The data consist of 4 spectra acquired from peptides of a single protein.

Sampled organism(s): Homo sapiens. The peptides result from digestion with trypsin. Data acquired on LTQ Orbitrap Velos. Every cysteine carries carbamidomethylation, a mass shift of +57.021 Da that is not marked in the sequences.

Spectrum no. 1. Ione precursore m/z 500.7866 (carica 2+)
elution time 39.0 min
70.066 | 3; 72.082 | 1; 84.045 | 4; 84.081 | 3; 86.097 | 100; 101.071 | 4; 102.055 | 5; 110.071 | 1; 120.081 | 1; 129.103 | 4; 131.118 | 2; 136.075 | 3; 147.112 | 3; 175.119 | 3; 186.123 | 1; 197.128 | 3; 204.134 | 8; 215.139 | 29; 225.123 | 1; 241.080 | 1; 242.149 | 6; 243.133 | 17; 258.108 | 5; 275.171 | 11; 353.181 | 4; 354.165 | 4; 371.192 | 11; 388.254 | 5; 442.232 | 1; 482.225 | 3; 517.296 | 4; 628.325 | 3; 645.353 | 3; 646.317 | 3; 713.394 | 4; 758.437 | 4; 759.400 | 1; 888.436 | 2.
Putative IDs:
1. IELQEIAGK 99%
Fragment assignments:
84.045 imm(E-H2O)
84.081 imm(K-NH3)
86.097 imm(L/I)
101.071 imm(Q)
102.055 imm(E)
129.103 y1-H2O
147.112 y1
186.123 y2-H2O
204.134 y2
215.139 a2
225.123 b2-H2O
242.149 internal LQ
243.133 b2
258.108 internal QE
275.171 y3
353.181 internal ELQ-H2O
371.192 internal ELQ
388.254 y4
442.232 internal QEIA
517.296 y5
628.325 y6-NH3
645.353 y6
758.437 y7

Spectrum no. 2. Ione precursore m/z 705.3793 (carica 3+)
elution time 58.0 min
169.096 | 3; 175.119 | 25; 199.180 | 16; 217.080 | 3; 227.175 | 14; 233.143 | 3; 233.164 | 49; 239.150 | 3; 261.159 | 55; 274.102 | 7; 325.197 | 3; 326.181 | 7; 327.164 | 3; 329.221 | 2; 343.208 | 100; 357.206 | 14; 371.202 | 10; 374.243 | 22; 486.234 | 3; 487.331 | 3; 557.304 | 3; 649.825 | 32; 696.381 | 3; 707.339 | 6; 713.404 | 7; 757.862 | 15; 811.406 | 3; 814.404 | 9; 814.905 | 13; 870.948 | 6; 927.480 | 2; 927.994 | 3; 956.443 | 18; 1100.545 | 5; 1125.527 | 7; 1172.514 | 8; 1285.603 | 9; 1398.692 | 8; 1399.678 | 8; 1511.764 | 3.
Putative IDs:
1. FLILITDGVAQDDVRDPAR 98%
Fragment assignments:
169.096 internal PA
175.119 y1
199.180 internal LI-CO
217.080 internal TD
227.175 internal LI
233.164 a2
261.159 b2
274.102 internal TDG
325.197 y3-H2O
326.181 y3-NH3
343.208 y3
357.206 y6++
371.202 internal DVR
374.243 b3
487.331 b4
649.825 y12++
696.381 y6-NH3
707.339 y13++
713.404 y6
757.862 y14++
811.406 y7-NH3
814.404 y15++
814.905 y15++ isotope
870.948 y16++
927.480 y17++
1125.527 y10-NH3

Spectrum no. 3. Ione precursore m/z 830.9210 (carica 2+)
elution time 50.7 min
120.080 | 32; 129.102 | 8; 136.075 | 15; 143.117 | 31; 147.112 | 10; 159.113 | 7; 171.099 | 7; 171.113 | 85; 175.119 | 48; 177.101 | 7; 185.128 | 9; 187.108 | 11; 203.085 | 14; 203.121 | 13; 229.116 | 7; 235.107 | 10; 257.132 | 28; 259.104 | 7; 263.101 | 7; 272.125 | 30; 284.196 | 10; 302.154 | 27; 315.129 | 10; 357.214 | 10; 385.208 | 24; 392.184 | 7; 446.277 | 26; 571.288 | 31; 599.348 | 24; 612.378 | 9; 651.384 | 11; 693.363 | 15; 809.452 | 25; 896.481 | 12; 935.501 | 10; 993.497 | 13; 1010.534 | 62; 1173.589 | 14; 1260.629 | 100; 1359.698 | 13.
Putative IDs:
1. VAMVSYNSGTSYLIR 99%
Fragment assignments:
136.075 imm(Y)
143.117 a2
159.113 internal VS-CO
171.113 b2
175.119 y1
187.108 internal VS
203.085 internal AM
259.104 internal NSG
302.154 b3
651.384 y5
809.452 y7
896.481 y8
993.497 y9-NH3
1010.534 y9
1173.589 y10
1260.629 y11
1359.698 y12

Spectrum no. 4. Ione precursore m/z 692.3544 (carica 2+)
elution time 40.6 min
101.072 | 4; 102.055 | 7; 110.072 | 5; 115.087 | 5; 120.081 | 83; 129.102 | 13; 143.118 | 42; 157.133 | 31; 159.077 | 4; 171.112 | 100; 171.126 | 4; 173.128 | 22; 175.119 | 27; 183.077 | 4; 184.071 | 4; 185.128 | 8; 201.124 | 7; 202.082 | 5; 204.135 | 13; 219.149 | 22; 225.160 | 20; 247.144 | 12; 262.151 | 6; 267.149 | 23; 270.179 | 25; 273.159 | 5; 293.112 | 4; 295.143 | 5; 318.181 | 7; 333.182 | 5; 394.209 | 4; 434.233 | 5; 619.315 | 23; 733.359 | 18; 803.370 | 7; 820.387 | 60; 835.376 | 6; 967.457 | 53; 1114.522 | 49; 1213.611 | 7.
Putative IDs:
1. VAVFFSNGQTASR 99%
Fragment assignments:
101.072 imm(Q)
120.081 imm(F)
143.118 a2
159.077 internal AS
171.112 b2
175.119 y1
184.071 internal SN-H2O
202.082 internal SN
219.149 internal VF-CO
247.144 internal VF
262.151 y2
267.149 internal FF-CO
270.179 b3
295.143 internal FF
318.181 internal AVF
333.182 y3
394.209 internal VFF
434.233 y4
619.315 y6
733.359 y7
803.370 y8-NH3
820.387 y8
967.457 y9
1114.522 y10
1213.611 y11

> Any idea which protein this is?
Collagen alpha-5(VI) chain (COL6A5, A8TX70).